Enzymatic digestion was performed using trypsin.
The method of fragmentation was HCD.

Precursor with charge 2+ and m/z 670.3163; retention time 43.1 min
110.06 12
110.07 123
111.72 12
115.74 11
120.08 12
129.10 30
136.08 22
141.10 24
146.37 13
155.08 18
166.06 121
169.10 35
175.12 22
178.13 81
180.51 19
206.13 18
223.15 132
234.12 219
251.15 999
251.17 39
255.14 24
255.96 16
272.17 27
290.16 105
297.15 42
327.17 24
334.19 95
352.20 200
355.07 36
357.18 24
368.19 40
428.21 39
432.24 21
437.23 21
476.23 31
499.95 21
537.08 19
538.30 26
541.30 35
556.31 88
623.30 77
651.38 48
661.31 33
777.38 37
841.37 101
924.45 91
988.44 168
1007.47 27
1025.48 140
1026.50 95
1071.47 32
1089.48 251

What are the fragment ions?
175.12: y1, 272.17: y2, 476.23: y4, 623.30: y5, 841.37: y7, 988.44: y8, 1089.48: y9, 251.15: b2, 352.20: b3, 255.14: y2-17, 1025.48: y9-64, 1071.47: y9-18, 334.19: b3-18, 223.15: a2, 661.31: prec-18(2+), 110.07: imm H, 120.08: imm F

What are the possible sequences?
LHTFSMFGM[+15.9949]PR
Est. probability: 0.99